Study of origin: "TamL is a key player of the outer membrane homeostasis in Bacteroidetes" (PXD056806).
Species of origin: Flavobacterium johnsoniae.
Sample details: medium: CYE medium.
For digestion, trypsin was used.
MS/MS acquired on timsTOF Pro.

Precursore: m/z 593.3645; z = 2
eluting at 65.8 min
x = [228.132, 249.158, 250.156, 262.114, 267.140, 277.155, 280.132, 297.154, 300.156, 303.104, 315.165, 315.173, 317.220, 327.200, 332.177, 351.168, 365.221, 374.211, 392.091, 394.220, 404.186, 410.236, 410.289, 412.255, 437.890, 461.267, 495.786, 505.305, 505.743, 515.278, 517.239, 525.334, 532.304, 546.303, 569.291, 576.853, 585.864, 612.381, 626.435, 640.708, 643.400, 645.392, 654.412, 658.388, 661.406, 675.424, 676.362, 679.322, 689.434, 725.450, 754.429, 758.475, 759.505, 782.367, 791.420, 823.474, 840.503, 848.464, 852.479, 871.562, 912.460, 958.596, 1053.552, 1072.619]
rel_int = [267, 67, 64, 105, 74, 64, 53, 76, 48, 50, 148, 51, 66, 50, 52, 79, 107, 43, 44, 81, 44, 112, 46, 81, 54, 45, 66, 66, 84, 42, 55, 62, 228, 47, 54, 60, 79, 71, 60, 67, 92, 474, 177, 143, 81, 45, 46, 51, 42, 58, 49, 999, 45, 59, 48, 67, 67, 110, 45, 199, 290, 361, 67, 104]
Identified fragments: y4 at 461.267, y5 +A at 532.304, y6 +L at 645.392, y7 +L at 758.475, y8 +I at 871.562, y9 +S at 958.596, y10 +N at 1072.619, b2 +LN at 228.132, b3 +S at 315.165, b6 +ILL at 654.412, b7 +A at 725.450, y5-NH3 at 515.278, b3-H2O at 297.154, b4-H2O at 410.236, internal-LLAN at 412.255
Likeliest peptide: LNSILLANISK
Estimated confidence: 0.99
Modifications: none | Intensity explained: 50% | Bond coverage: 7 of 10 | Source protein: AAA ATPase, central domain protein (Fjoh_2640, A5FGK6) | Protein's organism: Flavobacterium johnsoniae | Residues the ladder does not order: N8-K11